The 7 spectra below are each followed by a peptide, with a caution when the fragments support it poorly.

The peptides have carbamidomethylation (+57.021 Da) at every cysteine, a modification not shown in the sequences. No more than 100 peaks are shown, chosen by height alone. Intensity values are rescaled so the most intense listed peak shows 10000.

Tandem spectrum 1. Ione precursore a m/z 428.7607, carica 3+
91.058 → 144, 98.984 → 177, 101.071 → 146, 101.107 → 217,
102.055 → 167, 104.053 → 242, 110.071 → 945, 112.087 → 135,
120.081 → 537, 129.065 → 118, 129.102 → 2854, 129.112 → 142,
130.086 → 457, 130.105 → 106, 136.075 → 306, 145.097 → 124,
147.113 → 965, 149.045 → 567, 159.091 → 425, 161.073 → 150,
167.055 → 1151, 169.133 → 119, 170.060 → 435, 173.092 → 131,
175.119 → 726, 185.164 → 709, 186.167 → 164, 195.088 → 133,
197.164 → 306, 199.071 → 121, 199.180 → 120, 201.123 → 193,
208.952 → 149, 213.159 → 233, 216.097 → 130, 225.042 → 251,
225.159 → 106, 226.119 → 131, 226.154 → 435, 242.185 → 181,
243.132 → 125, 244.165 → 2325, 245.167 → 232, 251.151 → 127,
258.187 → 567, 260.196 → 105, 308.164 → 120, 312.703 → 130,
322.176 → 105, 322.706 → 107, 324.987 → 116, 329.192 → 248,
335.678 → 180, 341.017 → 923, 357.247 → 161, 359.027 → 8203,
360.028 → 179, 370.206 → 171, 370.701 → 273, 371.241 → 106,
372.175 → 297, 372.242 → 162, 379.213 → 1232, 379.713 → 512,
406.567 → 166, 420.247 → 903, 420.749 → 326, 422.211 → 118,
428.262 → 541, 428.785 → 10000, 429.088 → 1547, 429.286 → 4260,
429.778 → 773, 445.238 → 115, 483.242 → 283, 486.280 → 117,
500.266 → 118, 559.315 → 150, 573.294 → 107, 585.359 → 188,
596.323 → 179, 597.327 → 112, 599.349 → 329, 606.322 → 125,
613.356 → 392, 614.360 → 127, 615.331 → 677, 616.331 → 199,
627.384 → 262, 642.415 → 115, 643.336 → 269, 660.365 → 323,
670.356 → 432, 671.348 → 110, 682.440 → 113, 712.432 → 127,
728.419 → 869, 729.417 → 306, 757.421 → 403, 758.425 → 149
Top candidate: unknown
Measured neutral mass: 1283.260 Da

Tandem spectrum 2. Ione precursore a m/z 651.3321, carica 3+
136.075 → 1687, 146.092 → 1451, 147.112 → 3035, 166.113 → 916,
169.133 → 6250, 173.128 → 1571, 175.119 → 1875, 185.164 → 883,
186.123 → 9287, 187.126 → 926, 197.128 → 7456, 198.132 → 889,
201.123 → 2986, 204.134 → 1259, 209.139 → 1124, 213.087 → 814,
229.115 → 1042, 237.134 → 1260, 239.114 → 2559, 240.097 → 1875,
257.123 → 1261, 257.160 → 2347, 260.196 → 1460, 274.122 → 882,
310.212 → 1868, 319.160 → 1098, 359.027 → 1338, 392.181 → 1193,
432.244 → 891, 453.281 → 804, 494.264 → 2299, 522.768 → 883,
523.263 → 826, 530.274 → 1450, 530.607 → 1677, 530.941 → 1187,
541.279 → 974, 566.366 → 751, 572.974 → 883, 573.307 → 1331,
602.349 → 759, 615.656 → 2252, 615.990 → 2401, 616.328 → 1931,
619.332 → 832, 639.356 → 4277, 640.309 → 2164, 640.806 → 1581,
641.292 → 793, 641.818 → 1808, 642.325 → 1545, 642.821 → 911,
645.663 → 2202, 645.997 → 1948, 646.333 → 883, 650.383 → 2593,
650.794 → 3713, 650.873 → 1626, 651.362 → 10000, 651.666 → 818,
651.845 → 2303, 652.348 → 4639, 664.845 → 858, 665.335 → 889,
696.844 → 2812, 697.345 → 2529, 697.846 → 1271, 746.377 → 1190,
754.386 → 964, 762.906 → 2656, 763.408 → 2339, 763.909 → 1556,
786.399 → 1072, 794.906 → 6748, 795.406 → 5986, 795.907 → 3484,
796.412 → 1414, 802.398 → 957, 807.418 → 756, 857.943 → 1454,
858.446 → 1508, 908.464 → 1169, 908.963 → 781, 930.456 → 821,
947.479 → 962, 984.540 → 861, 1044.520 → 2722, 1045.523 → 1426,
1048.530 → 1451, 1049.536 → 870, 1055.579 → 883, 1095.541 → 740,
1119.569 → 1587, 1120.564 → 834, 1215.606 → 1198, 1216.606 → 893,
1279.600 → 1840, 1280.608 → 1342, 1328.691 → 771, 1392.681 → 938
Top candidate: unassigned
Measured neutral mass: 1950.974 Da

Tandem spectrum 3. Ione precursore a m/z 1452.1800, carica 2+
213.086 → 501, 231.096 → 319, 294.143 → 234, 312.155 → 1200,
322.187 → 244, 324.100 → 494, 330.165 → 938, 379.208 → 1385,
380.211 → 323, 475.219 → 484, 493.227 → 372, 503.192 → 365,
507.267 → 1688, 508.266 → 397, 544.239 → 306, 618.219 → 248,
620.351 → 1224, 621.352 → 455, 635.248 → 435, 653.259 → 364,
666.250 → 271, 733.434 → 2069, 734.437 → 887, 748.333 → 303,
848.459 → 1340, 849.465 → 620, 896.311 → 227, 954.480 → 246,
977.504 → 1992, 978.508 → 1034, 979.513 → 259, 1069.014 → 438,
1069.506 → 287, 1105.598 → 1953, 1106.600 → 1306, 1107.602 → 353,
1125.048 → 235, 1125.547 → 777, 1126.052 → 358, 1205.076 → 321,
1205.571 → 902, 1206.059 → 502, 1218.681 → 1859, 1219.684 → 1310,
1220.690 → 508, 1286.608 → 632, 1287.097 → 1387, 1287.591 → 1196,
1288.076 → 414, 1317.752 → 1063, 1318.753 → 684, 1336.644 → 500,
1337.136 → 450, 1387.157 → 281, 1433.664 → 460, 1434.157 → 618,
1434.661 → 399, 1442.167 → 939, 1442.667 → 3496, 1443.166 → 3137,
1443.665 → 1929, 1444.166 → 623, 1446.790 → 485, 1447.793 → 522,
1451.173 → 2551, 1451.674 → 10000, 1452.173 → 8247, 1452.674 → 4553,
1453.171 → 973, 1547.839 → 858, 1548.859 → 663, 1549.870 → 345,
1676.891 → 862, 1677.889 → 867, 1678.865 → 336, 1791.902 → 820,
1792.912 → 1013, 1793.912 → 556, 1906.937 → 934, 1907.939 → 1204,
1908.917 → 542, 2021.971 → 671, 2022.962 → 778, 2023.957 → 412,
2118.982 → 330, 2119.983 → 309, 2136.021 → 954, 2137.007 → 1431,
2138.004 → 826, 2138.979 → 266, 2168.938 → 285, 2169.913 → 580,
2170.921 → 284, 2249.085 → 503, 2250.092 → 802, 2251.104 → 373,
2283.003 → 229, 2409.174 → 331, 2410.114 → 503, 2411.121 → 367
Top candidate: unknown
Measured neutral mass: 2902.345 Da

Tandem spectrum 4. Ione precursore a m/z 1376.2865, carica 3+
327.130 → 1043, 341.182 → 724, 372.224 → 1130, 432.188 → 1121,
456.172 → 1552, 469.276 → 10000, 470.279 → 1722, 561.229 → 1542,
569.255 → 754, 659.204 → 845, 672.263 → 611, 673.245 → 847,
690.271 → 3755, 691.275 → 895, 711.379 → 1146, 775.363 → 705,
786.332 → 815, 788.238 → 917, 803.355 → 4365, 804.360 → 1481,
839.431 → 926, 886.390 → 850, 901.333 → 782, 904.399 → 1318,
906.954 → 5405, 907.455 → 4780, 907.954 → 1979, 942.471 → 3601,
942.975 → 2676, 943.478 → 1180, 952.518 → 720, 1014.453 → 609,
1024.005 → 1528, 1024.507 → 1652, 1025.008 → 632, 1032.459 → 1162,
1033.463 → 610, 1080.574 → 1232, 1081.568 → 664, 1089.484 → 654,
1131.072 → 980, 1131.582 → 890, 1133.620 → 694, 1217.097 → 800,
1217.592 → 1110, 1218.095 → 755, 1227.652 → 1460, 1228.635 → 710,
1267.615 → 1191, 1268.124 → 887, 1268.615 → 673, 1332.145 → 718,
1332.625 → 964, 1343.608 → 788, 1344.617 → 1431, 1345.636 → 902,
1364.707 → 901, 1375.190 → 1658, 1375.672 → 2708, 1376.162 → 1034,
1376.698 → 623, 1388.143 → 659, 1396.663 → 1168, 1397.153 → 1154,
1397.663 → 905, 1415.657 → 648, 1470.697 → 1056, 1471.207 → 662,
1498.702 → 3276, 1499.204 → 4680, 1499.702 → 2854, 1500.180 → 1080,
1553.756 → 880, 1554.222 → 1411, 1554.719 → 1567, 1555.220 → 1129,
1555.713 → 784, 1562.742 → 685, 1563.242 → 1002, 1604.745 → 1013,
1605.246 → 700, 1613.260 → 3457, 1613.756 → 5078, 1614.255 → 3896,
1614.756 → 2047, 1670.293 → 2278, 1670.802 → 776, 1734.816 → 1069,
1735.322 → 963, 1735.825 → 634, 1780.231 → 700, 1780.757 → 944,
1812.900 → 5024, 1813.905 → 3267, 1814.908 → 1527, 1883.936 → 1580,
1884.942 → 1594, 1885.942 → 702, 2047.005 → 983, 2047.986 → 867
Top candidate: not identified
Measured neutral mass: 4125.838 Da

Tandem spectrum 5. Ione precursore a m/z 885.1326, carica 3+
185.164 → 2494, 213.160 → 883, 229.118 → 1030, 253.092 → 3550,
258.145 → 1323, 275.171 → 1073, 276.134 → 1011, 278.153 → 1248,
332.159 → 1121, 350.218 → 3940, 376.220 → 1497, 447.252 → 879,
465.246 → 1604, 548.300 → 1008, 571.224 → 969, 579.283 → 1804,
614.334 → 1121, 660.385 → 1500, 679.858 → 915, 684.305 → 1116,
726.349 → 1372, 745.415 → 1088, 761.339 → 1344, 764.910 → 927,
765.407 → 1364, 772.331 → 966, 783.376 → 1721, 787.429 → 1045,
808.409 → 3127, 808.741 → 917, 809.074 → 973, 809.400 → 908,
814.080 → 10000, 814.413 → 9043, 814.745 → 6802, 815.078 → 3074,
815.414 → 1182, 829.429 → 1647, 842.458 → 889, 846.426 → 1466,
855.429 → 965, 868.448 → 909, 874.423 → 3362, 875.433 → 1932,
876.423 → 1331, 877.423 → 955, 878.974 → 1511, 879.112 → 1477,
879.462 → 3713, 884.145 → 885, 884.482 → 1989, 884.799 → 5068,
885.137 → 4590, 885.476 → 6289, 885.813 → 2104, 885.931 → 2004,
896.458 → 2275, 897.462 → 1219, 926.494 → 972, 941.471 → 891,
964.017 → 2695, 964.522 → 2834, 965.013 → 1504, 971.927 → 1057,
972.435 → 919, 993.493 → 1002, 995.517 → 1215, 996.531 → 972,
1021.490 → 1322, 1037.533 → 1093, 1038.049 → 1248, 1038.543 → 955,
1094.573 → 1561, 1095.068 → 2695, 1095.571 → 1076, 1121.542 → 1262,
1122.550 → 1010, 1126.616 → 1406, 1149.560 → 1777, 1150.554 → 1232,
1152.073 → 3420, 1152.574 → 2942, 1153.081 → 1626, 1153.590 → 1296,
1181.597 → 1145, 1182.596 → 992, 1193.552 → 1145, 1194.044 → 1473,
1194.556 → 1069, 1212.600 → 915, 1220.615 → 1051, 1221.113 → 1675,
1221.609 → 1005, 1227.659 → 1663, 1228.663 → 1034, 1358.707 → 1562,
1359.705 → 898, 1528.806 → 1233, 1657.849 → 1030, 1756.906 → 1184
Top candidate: unknown
Measured neutral mass: 2652.376 Da

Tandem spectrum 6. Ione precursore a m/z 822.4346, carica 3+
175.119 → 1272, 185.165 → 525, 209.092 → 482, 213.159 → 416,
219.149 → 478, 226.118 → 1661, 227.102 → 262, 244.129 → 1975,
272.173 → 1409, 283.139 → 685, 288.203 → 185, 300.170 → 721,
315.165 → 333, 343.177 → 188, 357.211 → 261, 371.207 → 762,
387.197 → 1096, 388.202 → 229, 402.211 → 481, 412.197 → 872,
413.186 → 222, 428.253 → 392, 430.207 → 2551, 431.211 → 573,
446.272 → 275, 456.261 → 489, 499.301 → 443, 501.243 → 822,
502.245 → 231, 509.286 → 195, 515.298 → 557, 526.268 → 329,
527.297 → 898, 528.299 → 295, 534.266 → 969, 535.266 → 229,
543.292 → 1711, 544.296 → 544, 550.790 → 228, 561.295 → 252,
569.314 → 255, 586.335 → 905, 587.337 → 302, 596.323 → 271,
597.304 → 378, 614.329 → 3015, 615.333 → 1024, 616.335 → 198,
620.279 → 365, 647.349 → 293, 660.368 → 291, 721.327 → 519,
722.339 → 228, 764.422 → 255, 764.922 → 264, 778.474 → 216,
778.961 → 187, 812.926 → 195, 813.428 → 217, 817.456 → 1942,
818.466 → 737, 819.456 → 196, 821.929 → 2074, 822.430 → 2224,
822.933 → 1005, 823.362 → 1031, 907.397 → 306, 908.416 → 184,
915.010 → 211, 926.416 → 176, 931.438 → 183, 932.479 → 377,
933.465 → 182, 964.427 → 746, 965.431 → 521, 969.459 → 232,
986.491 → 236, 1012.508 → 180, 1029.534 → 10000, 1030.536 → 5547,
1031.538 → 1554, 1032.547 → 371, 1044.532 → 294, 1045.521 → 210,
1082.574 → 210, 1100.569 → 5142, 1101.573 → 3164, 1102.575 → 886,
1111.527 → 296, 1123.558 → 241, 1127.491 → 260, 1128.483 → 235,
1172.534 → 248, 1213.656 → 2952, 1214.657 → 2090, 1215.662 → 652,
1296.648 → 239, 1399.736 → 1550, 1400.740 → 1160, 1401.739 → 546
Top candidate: unidentified
Measured neutral mass: 2464.282 Da

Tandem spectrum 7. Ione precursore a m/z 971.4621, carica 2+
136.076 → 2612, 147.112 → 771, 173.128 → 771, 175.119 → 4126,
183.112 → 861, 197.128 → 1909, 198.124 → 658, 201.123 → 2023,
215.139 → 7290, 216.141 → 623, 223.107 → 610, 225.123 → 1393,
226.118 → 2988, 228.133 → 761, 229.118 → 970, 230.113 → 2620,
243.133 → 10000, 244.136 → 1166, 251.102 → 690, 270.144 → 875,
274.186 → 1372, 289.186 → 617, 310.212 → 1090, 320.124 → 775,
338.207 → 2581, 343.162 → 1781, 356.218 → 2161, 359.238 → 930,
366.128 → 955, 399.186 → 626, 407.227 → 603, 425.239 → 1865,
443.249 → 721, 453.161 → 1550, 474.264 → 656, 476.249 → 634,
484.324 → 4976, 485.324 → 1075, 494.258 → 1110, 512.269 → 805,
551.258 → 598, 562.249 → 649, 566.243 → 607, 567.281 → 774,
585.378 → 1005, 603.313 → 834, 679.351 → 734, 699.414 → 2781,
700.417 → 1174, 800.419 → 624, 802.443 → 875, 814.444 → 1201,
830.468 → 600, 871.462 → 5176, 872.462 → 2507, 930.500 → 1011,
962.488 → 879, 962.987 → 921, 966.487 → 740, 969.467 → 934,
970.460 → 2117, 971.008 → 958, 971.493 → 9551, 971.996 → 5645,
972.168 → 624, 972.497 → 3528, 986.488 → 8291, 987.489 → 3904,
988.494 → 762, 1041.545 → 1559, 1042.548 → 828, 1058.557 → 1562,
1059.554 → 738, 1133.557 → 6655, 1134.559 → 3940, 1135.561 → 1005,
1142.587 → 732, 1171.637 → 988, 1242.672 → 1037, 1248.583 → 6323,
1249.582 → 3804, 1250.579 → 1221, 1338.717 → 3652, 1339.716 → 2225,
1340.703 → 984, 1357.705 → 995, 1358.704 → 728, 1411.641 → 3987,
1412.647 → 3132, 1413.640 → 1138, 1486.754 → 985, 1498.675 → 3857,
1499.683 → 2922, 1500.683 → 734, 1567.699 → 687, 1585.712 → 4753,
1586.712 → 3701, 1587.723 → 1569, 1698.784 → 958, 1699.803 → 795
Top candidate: unknown
Measured neutral mass: 1940.910 Da

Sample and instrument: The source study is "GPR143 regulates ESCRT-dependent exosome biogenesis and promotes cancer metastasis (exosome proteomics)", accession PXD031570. The sample material stems from Homo sapiens. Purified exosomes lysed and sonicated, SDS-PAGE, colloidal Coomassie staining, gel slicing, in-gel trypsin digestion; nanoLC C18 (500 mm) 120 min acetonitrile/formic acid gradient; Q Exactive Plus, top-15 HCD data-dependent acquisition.